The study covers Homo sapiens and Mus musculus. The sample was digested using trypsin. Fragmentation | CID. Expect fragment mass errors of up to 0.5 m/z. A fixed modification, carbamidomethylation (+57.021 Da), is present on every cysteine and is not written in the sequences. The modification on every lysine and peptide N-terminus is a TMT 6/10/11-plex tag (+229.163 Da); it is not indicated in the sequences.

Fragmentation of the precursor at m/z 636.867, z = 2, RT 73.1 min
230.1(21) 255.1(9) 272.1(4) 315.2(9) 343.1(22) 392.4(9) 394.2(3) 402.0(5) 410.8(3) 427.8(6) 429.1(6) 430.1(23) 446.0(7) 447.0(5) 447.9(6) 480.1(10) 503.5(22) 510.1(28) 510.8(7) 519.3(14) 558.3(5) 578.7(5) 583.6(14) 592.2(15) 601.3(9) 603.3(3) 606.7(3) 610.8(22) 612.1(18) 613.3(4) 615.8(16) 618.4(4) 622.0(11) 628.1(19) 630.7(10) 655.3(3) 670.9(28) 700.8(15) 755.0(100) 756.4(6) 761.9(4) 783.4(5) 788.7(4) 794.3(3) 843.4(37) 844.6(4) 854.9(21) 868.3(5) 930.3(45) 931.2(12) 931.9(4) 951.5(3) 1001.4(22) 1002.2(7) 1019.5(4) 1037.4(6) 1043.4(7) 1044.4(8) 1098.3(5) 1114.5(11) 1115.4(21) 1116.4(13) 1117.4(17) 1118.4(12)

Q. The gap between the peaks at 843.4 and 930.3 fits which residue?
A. Observed difference: 86.9. Matching residue: serine (S). Residue mass: 87.0.

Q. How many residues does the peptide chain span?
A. Residues: 9.

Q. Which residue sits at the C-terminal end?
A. Arginine, i.e. R.

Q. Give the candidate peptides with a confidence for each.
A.
1. LSPQQAFPR 0.99

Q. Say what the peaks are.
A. y2-NH3+ = 255.1, y2+ = 272.1, a1+ = 315.2, b1+ = 343.1, b2+ = 430.1, y5-NH3+ = 601.3, b4+ = 655.3, b5+ = 783.4, y7+ = 843.4, y8+ = 930.3, y8+ isotope = 931.2, b7+ = 1001.4, b8+ = 1098.3

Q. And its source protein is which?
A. Brain-enriched guanylate kinase-associated protein (BEGAIN, Q9BUH8, Homo sapiens), residues 562 to 570; number of other genes with the same peptide: 1.

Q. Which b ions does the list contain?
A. b1, b2, b4, b5, b7 and b8.